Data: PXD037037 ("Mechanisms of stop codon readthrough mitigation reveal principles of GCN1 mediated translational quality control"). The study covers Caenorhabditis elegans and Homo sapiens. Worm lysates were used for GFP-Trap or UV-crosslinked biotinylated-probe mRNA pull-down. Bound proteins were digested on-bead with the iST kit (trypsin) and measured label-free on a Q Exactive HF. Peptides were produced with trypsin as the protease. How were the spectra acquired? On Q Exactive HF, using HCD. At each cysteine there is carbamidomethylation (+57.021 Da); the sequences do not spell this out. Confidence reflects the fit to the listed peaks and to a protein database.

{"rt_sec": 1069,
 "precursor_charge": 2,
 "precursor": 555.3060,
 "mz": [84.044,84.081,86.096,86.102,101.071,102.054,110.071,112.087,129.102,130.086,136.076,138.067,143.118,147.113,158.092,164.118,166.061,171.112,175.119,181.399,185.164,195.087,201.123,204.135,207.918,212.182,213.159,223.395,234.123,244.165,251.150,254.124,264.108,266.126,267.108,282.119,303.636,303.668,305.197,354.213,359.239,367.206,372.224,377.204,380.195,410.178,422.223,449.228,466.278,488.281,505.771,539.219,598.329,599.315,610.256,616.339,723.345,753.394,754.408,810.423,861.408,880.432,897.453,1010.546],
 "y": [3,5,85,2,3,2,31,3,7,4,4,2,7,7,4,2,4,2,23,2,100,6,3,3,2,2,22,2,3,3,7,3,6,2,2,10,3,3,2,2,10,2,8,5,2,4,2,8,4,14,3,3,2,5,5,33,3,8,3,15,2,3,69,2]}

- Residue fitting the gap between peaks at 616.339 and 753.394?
  The spacing comes out at 137.055. That corresponds to histidine (H), residue mass 137.059.

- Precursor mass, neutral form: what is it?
  1108.597 Da, which is the difference m/z − 1.00728 multiplied by 2.

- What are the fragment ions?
  175.119 -> y1 | 359.239 -> y3 | 488.281 -> y4 | 616.339 -> y5 | 753.394 -> y6 | 377.204 -> y6++ | 810.423 -> y7 | 897.453 -> y8 | 449.228 -> y8++ | 505.771 -> y9++ | 213.159 -> b2 | 158.092 -> y1-NH3 | 598.329 -> y5-H2O | 599.315 -> y5-NH3 | 880.432 -> y8-NH3 | 185.164 -> a2 | 195.087 -> int(GH) | 201.123 -> int(IS) | 264.108 -> int(SGH-H2O) | 266.126 -> int(HQ) | 282.119 -> int(SGH) | 410.178 -> int(SGHQ) | 84.044 -> imm E-H2O | 86.096 -> imm L/I | 101.071 -> imm Q | 102.054 -> imm E | 110.071 -> imm H | 112.087 -> imm R-NH3

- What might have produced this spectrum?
  VISGHQEALR
Confidence: 0.99
Other candidates: none